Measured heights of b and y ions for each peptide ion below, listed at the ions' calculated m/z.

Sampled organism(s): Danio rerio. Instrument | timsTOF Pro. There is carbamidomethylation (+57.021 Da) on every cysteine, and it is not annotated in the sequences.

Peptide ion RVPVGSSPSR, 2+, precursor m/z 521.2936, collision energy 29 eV
256.177	65	b2
359.204	32	y3
452.298	38	b4
509.319	66	b5
533.268	14	y5
590.289	13	y6
596.352	69	b6
683.383	31	b7
689.358	75	y7
786.410	100	y8
867.468	68	b9
885.479	54	y9

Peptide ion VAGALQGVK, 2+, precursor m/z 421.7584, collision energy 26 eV
228.134	32	b3
246.181	59	y2
299.171	42	b4
303.203	91	y3
412.255	53	b5
431.261	100	y4
544.345	60	y5
597.336	26	b7
615.382	30	y6
672.404	35	y7
743.441	55	y8

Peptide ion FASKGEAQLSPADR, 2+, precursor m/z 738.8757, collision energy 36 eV
219.113	6	b2
290.146	10	y2
306.145	14	b3
361.183	7	y3
434.240	29	b4
458.236	100	y4
491.261	11	b5
545.268	47	y5
620.304	35	b6
658.352	41	y6
691.341	22	b7
786.410	15	y7
819.400	13	b8
857.448	30	y8
932.484	19	b9
986.490	21	y9
1019.516	10	b10
1043.512	39	y10
1116.568	2	b11
1171.607	9	y11
1258.639	7	y12
1302.632	2	b13

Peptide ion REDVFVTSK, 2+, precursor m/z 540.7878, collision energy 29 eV
234.145	41	y2
286.151	14	b2
335.193	44	y3
401.178	55	b3
434.261	10	y4
500.246	54	b4
581.329	2	y5
647.315	100	b5
680.398	13	y6
746.383	41	b6
795.425	6	y7
847.431	15	b7
924.467	7	y8
934.463	3	b8

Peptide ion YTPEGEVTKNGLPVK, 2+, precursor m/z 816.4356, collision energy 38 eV
246.181	34	y2
265.118	36	b2
343.234	100	y3
362.171	7	b3
491.214	35	b4
513.340	16	y5
548.235	15	b5
627.382	7	y6
677.278	40	b6
755.477	7	y7
776.346	7	b7
856.525	8	y8
955.594	7	y9
1084.636	7	y10
1141.658	57	y11
1176.553	33	b11
1270.700	25	y12
1289.637	9	b12
1367.753	18	y13

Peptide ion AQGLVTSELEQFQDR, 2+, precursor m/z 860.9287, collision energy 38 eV
200.103	29	b2
257.124	100	b3
290.146	50	y2
370.208	65	b4
418.204	38	y3
469.277	51	b5
565.273	60	y4
570.325	41	b6
657.357	36	b7
693.331	81	y5
786.399	21	b8
822.374	48	y6
899.483	14	b9
935.458	42	y7
1028.526	8	b10
1064.501	40	y8
1151.533	50	y9
1156.584	8	b11
1252.580	42	y10
1351.649	20	y11

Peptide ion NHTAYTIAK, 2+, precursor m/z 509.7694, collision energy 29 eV
218.150	85	y2
252.109	100	b2
331.234	68	y3
353.157	56	b3
424.194	62	b4
432.282	28	y4
587.257	85	b5
595.345	12	y5
666.382	58	y6
688.305	43	b6
767.430	51	y7
801.389	89	b7
872.426	100	b8

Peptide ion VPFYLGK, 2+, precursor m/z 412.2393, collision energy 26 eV
204.134	13	y2
317.218	58	y3
344.197	62	b3
480.282	30	y4
620.344	19	b5
627.350	100	y5
724.403	20	y6

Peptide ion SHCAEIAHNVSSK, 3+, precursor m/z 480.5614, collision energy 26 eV
225.098	29	b2
234.145	28	y2
321.177	89	y3
336.177	97	y6^2
371.696	64	y7^2
385.129	28	b3
385.169	9	b7^2
420.245	41	y4
428.238	38	y8^2
453.698	10	b8^2
456.166	9	b4
492.759	53	y9^2
510.719	47	b9^2
528.278	36	y10^2
534.288	31	y5
560.254	23	b10^2
585.209	100	b5
603.770	75	b11^2
608.293	53	y11^2
671.347	42	y6
698.293	38	b6
742.384	52	y7
769.330	10	b7
855.468	10	y8
1055.548	11	y10

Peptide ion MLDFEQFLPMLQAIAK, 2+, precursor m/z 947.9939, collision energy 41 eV
218.150	53	y2
360.159	36	b3
507.227	100	b4
530.330	10	y5
636.270	23	b5
643.414	26	y6
764.328	23	b6
871.507	41	y8
911.397	38	b7
984.591	59	y9
1024.481	47	b8
1131.659	38	y10

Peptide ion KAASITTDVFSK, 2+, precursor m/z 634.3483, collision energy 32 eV
234.145	34	y2
271.176	32	b3
358.208	33	b4
381.213	84	y3
471.293	31	b5
480.282	100	y4
572.340	37	b6
595.309	56	y5
673.388	21	b7
696.356	27	y6
788.415	23	b8
797.404	63	y7
887.483	34	b9
910.488	22	y8
997.520	8	y9
1034.552	31	b10
1068.557	19	y10
1121.584	30	b11
1139.594	9	y11

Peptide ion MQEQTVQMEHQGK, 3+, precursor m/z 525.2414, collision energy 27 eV
204.134	35	y2
260.106	90	b2
332.193	51	y3
365.171	25	y6^2
389.149	35	b3
429.200	71	y7^2
469.252	100	y4
478.735	44	y8^2
517.208	18	b4
529.258	100	y9^2
593.288	72	y10^2
598.294	8	y5
618.255	34	b5
657.809	52	y11^2
717.324	8	b6
721.838	25	y12^2
729.335	33	y6
857.393	54	y7
956.462	20	y8
1057.510	9	y9

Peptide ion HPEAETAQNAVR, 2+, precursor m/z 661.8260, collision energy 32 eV
235.119	100	b2
364.162	75	b3
459.267	58	y4
564.241	17	b5
587.326	66	y5
658.363	71	y6
665.289	81	b6
736.326	32	b7
759.411	54	y7
864.385	54	b8
888.453	42	y8
959.490	95	y9
1049.465	44	b10
1088.533	92	y10
1185.586	71	y11